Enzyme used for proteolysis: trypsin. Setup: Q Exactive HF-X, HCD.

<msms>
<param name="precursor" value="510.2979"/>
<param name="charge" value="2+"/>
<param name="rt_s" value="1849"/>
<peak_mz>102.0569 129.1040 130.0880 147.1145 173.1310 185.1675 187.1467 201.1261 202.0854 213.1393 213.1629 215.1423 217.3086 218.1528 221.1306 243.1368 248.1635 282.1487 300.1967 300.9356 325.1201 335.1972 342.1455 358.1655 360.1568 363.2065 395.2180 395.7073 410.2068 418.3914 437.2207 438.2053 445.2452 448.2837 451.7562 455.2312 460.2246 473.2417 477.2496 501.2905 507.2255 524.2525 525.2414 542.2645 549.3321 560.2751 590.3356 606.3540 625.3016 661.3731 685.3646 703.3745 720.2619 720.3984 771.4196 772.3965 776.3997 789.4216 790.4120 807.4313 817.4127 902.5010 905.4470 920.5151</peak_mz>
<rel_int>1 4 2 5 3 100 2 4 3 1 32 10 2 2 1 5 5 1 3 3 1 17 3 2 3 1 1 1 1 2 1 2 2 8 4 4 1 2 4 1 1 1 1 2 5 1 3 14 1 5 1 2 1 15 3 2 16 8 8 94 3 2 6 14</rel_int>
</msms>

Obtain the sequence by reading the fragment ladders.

The neutral mass of the precursor (m/z 510.2979, 2+) is 1018.581 Da.

y series | from C-terminus | start H2O + H+ (19.018):
y1 147.1145: +128.0967 = K
y2 248.1635: +101.0490 = T
y3 335.1972: +87.0337 = S
y4 448.2837: +113.0865 = L/I
y5 549.3321: +101.0484 = T
y6 606.3540: +57.0219 = G
y7 720.3984: +114.0444 = N
y8 807.4313: +87.0329 = S
y9 920.5151: +113.0838 = L/I
Taking the last y ion from MH+ leaves 99.07 = V

b-ion ladder, read starting at the N-terminus, from a single proton (1.007):
b2 213.1629: +212.1556 = a gap (could be L/I + V, in either order)
b3 300.1967: +87.0338 = S

Assigned peptide VLSNGTLSTK, theoretical mass 1018.566 Da. Note that the steps do not separate L from I.

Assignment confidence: firm
Marked peaks:
ion	m/z
y1	147.11
y2	248.16
y3	335.20
y4	448.28
y5	549.33
y6	606.35
y7	720.40
y8	807.43
y9	920.52
b2	213.16
b3	300.20
y1-H2O	129.10
y1-NH3	130.09
y7-NH3	703.37
y8-H2O	789.42
y8-NH3	790.41
y8-H2O++	395.22
y8-NH3++	395.71
y9-H2O	902.50
y9-H2O++	451.76
a2	185.17
precursor-H2O++	501.29
LS-CO internal	173.13
TL-CO internal	187.15
LS internal	201.13
SN internal	202.09
TL internal	215.14
SNGT internal	360.16
Probable second peptide in the scan: IEDALNSTR/2 at m/z 509.77, with b2 243.14, b3 358.17, y3 363.21, y4 477.25, y5 590.34, y6 661.37, y7 776.40, y8 905.45